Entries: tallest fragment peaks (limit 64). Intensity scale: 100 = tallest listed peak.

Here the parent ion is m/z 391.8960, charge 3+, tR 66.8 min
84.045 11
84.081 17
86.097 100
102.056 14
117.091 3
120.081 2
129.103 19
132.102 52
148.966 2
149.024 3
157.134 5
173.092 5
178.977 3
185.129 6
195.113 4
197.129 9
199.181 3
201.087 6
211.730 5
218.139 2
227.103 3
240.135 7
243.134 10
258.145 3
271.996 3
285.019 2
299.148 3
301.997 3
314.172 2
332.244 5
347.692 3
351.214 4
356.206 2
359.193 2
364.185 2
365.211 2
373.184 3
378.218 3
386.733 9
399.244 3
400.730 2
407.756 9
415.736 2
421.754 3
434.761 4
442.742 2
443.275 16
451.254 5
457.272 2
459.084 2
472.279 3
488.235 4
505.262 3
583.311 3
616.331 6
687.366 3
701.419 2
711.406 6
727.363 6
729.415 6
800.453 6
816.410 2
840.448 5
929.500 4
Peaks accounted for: [(86.10, "Imm-L/I"), (132.10, "y1"), (84.08, "Imm-K-NH3"), (102.06, "Imm-E"), (84.05, "Imm-E-H2O"), (243.13, "y2-H2O"), (240.14, "b2-H2O"), (616.33, "b5"), (201.09, "int(AE)"), (729.42, "b6"), (185.13, "int(IA)"), (711.41, "b6-H2O"), (173.09, "int(AE-CO)"), (157.13, "int(IA-CO)"), (488.24, "b4"), (258.15, "b2"), (421.75, "b7++"), (472.28, "int(TEKI)"), (399.24, "y7-H2O++"), (356.21, "b6-H2O++"), (359.19, "b3"), (701.42, "a6"), (457.27, "b8++"), (365.21, "b6++"), (314.17, "y3-H2O")]
Hits: {"KETEKIIAEL": "99%"}
Precursor error: +0.8 ppm | Bond coverage: 8 of 9 | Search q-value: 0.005 | From protein: Kinesin-like protein KIF1A (KIF1A, Q12756) | Residues: 438-447 | Organism: Homo sapiens | Measured neutral mass: 1172.666 Da | Stretches of unproven order: K1-E2

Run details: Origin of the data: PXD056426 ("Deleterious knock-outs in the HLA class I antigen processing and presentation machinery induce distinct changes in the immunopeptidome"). The sample under study is from Homo sapiens. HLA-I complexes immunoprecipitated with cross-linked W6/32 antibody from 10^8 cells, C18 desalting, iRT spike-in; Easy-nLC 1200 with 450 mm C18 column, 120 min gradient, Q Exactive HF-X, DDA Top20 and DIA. Recorded for this sample: strain: HAP1; material: cultured cells; extract: HLA class I immunopeptides (W6/32 immunoprecipitation). No enzymatic digestion preceded the measurement of these peptides. The experiment used HCD for fragmentation.